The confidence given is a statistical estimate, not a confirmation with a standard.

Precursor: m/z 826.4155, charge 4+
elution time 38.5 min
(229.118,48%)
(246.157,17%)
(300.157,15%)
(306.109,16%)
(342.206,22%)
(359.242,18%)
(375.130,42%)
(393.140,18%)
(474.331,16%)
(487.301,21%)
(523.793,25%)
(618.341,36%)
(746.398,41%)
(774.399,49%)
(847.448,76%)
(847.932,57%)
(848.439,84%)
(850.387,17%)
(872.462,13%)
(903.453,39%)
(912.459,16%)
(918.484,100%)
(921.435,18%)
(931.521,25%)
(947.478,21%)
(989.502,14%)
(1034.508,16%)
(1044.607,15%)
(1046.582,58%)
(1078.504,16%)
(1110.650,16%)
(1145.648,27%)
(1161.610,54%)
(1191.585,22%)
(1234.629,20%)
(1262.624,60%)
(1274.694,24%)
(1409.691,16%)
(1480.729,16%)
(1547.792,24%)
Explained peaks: {"y2+ +AR": 246.157, "y3+ +L": 359.242, "y4+ +Q": 487.301, "y5+ +M": 618.341, "y6+ +Q": 746.398, "y7+ +T": 847.448, "y8+ +A": 918.484, "y9+ +K": 1046.582, "y9++": 523.793, "y10+ +D": 1161.610, "y11+ +L": 1274.694, "y14+ +GSE": 1547.792, "y14++": 774.399, "y15++ +F": 847.932, "y17++ +AQ": 947.478, "b2+ +LD": 229.118, "b3+ +L": 342.206, "b8+": 989.502, "b10+ +MA": 1191.585, "b11+ +A": 1262.624, "b12+ +F": 1409.691, "b13+ +A": 1480.729, "y16-NH3++": 903.453, "a11+": 1234.629, "int(DLA)": 300.157, "y15++ isotope": 848.439}
Peptide: LDLAQYREMAAFAQFGSELDKATQMQLAR
Reliability: 99%
Runners-up: none found
Formula: C144H228N40O45S2
Theoretical neutral mass: 3301.6224 Da
Precursor mass error: +3.2 ppm
Share of listed intensity explained: 78%
Bonds covered: 19 of 28
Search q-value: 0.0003
Neutral mass: 3301.633 Da
Stretches of unproven order: L1-D2, A4-E8, M9-A10, G16-E18, A28-R29

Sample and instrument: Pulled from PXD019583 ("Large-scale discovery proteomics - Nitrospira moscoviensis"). The sample derives from Nitrospira moscoviensis. Conditions of this sample: strain: M-1; genome: NZ_CP011801.1; material: cells; medium: NOB mineral salts medium with nitrite; setting: membrane bioreactor, steady state; extract: membrane protein fraction (DDM solubilised). Proteins were subjected to digestion with trypsin. Note that the instrument was Q Exactive.